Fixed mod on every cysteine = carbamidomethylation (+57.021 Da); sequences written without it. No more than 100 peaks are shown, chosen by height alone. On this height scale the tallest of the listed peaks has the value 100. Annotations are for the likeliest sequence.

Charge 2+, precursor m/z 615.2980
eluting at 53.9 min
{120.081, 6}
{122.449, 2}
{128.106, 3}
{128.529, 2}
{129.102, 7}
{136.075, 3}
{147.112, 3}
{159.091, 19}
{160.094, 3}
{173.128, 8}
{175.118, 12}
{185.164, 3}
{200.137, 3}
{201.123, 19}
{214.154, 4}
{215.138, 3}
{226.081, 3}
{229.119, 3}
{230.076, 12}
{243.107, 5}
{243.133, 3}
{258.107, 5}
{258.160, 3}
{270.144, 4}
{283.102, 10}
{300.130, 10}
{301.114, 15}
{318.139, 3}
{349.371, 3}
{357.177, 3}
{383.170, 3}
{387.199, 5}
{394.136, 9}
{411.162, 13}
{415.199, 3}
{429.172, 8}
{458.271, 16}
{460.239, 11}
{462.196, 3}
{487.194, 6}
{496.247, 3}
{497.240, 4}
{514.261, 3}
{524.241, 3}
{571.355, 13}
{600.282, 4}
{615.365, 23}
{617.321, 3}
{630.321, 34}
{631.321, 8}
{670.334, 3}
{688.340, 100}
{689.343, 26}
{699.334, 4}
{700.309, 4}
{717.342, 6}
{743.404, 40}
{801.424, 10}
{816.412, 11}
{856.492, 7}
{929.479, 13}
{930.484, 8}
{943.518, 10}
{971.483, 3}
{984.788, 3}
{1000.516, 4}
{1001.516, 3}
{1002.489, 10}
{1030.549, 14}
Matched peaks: y1 at 175.118, y6 at 630.321, y7 at 743.404, y8 at 929.479, y9 at 1000.516, b2 at 230.076, b3 at 301.114, b4 at 487.194, b5 at 600.282, y2-H2O at 258.160, b3-H2O at 283.102, internal GEA at 258.107, immonium W at 159.091, immonium W+i at 160.094, y6+i at 631.321, y8+i at 930.484, y9+i at 1001.516
Assignment: NDAWLPGEATR
Probability: 0.90
Also possible: EGNQIPGFPDR (0.05)
Another sequence also explains some of the peaks.
PTMs: none
Explained intensity: 31%
Cleavages seen: 5 of 10
Species: Homo sapiens
Precursor neutral mass: 1228.581 Da
Order not fixed by the main ion series: N1-D2, P6-T10
Probable second peptide in the scan: VTSSLGDIPVSR (2+), giving b2 at 201.123, y4 at 458.271, y5 at 571.355, y8 at 856.492, y9 at 943.518, y10 at 1030.549

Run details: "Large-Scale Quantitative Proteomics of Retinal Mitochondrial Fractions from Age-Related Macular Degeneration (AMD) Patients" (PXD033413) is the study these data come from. Taxon: Homo sapiens. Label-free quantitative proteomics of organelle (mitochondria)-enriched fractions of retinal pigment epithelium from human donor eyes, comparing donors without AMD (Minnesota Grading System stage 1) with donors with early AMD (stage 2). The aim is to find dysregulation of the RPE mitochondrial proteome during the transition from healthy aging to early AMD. The sample: material: retinal pigment epithelium, organelle-enriched fraction; clinical group: no AMD (Minnesota Grading System stage 1). The proteins underwent trypsin digestion. The mass spectrometer was Orbitrap Fusion Lumos.